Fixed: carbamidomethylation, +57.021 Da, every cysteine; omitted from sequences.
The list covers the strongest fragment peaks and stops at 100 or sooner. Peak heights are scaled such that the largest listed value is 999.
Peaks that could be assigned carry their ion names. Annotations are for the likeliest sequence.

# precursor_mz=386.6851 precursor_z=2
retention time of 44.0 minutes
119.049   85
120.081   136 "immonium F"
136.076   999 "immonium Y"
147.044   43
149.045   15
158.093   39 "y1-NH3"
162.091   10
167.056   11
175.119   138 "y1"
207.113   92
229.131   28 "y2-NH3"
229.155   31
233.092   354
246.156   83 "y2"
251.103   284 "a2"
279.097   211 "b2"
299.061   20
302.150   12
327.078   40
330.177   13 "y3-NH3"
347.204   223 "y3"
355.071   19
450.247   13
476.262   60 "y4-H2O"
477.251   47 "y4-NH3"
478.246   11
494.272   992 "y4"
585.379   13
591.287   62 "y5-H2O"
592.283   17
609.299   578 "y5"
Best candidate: YDFTAR
Posterior probability: 99%
Precursor error: +0.6 ppm
Cleavages seen: 5 of 5
Residues whose order the peaks leave open: none

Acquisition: This sample is of Homo sapiens origin. These are HCD spectra.